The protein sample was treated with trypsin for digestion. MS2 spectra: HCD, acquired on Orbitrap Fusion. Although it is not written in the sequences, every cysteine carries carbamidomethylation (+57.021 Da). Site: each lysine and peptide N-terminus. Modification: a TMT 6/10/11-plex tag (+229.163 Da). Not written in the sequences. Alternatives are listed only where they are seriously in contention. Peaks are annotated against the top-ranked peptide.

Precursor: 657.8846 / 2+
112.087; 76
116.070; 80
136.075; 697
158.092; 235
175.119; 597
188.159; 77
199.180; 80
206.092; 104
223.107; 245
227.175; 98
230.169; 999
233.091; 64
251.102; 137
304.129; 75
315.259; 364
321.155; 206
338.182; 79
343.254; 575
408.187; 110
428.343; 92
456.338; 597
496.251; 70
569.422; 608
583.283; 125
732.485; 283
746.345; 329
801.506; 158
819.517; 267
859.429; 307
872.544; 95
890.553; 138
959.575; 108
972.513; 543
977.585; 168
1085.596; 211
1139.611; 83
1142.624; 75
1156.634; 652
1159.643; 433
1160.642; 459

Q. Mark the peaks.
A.
- 112.087: imm(R-NH3)
- 136.075: imm(Y)
- 158.092: y1-NH3+
- 175.119: y1+
- 199.180: int LI-CO
- 223.107: int YS-CO
- 227.175: int LI
- 230.169: whole tag
- 233.091: int YS-H2O
- 251.102: int YS
- 315.259: a1+
- 321.155: y2-NH3+
- 338.182: y2+
- 343.254: b1+
- 408.187: y3-NH3+
- 428.343: a2+
- 456.338: b2+
- 496.251: y4+
- 569.422: b3+
- 583.283: y5+
- 732.485: b4+
- 746.345: y6+
- 801.506: b5-H2O+
- 819.517: b5+
- 859.429: y7+
- 872.544: b6-H2O+
- 890.553: b6+
- 959.575: b7-H2O+
- 972.513: y8+
- 977.585: b7+

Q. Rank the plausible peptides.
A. LLIYSASYR
Posterior probability: 0.99
Next best: -

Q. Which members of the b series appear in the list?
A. b1, b2, b3, b4, b5, b6 and b7.

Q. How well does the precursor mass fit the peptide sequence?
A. m/z (calc) = 657.8846; error = 0.0 ppm.

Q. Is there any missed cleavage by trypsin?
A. No.